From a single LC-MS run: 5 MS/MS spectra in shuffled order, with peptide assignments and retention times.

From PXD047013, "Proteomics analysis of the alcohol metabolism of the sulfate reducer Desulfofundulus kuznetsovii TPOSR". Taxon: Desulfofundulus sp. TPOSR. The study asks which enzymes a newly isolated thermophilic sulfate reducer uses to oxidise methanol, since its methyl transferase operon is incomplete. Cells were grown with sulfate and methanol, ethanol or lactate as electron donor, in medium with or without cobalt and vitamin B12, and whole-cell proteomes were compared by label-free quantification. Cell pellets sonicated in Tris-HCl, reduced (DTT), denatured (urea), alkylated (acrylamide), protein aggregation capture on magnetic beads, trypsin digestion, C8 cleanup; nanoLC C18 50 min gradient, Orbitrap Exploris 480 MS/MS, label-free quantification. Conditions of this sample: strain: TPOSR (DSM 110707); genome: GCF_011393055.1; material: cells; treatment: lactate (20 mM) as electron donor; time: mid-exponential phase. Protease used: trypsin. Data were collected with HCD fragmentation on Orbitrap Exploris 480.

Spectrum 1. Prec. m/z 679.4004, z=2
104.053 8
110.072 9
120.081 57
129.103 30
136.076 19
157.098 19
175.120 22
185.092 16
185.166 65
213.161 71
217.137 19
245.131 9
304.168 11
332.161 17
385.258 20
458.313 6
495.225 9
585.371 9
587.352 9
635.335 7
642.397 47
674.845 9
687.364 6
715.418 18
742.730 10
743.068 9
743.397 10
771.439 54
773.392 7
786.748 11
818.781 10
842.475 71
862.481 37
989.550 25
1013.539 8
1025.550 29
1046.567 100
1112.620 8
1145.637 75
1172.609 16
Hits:
* LVVGFAEGSLPLR, probability 99%
Interpreted peaks:
120.081,immonium F
129.103,internal VG-CO
157.098,internal VG
175.120,y1+
185.166,a2+
213.161,b2+
304.168,internal VGF
385.258,y3+
585.371,y5+
587.352,b6+
642.397,y6+
771.439,y7+
842.475,y8+
989.550,y9+
1046.567,y10+
1145.637,y11+
RT (min): 35.0

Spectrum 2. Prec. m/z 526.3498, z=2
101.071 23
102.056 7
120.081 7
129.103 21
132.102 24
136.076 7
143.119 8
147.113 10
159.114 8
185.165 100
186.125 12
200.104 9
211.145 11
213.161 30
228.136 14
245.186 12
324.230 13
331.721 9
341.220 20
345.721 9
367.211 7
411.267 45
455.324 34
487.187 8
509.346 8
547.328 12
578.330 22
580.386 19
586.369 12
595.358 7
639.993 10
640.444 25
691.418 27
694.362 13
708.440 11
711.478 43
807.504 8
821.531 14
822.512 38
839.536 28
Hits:
* IVQAGKPLLI, probability 99%
Interpreted peaks:
101.071,immonium Q
132.102,y1+
185.165,a2+
186.125,internal GK
200.104,internal QA
211.145,internal PL
213.161,b2+
228.136,internal VQ
245.186,y2+
324.230,internal PLL
341.220,b3+
455.324,y4+
640.444,y6+
711.478,y7+
807.504,b8+
822.512,y8-NH3+
839.536,y8+
RT (min): 27.5

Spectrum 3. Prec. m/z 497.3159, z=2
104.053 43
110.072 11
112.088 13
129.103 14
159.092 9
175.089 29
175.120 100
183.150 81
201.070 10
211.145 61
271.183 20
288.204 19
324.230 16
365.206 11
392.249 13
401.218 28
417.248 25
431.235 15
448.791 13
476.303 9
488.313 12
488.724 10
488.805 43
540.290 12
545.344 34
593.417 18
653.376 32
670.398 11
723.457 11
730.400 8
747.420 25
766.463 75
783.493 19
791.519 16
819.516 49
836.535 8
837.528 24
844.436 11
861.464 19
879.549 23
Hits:
* PIILRPER, probability 98%
Interpreted peaks:
112.088,immonium R-NH3
175.120,y1+
183.150,a2+
211.145,b2+
288.204,b5-H2O++
324.230,b3+
392.249,y6++
401.218,y3+
448.791,y7++
488.313,precursor-H2O++
488.805,precursor-NH3++
540.290,y4-NH3+
593.417,b5+
653.376,y5-NH3+
670.398,y5+
766.463,y6-NH3+
783.493,y6+
791.519,a7+
819.516,b7+
879.549,y7-NH3+
RT (min): 12.0

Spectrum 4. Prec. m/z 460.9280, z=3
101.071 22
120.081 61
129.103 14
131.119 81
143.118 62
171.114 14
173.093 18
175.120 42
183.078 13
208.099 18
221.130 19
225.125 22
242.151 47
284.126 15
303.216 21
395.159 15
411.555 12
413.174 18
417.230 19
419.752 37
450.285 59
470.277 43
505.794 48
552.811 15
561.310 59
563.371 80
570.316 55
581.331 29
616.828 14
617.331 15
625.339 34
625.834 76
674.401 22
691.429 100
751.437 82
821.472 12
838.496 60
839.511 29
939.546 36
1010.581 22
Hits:
* LQEATFQLFKR, probability 99%
Interpreted peaks:
101.071,immonium Q
120.081,immonium F
173.093,internal AT
175.120,y1+
225.125,b2-NH3+
242.151,b2+
303.216,y2+
419.752,y6++
450.285,y3+
470.277,y7++
505.794,y8++
561.310,y9-H2O++
563.371,y4+
570.316,y9++
625.339,y10-H2O++
625.834,y10-NH3++
674.401,y5-NH3+
691.429,y5+
821.472,y6-NH3+
838.496,y6+
939.546,y7+
1010.581,y8+
RT (min): 32.2

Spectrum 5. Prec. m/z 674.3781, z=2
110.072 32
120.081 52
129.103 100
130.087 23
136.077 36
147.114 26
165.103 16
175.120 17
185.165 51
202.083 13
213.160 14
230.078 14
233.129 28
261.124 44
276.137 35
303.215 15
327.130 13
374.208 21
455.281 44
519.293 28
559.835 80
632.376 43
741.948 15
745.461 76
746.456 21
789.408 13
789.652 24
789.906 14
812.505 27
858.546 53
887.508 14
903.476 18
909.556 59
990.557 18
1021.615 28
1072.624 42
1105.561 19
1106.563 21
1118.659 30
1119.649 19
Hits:
* NDPYILITDRK, probability 90%
Interpreted peaks:
129.103,y1-H2O+
130.087,y1-NH3+
136.077,immonium Y
147.114,y1+
202.083,a2+
230.078,b2+
303.215,y2+
327.130,b3+
374.208,internal PYI
519.293,y4+
559.835,y9++
632.376,y5+
745.461,y6+
858.546,y7+
1021.615,y8+
1118.659,y9+
RT (min): 31.3